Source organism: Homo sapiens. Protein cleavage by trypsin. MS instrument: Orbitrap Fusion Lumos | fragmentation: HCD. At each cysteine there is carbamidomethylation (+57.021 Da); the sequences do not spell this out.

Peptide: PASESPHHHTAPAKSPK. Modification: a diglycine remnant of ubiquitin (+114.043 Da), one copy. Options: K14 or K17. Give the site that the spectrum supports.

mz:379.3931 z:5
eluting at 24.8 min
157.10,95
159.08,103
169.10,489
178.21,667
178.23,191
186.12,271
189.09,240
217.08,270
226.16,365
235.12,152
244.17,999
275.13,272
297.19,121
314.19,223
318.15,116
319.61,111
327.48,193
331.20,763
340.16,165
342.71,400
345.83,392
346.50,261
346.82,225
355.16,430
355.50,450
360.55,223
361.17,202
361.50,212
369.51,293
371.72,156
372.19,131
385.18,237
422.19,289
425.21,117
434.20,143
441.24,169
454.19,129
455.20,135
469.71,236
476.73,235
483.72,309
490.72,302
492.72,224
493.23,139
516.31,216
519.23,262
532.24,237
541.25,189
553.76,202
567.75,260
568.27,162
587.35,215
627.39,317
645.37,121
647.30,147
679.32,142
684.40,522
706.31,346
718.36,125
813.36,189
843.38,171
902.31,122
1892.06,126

What is seen for y2+ at 244.17 and y3+ at 331.20 fits K14 and does not fit K17. The modification is located at K14, i.e. PASESPHHHTAPAK(+114.04)SPK.

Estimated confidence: near certain, 99%
Annotation: 244.17 (y2+ +PK); 331.20 (y3+ +S); 169.10 (b2+ +PA); 385.18 (b4+ +SE); 706.31 (b7+ +SPH); 843.38 (b8+ +H); 422.19 (b8++); 490.72 (b9++ +H); 327.48 (b9+++); 541.25 (b10++ +T); 361.17 (b10+++); 226.16 (y2-H2O+); 157.10 (y3-H2O++); 454.19 (b5-H2O+); 532.24 (b10-H2O++); 567.75 (b11-H2O++); 361.50 (b10+++ isotope)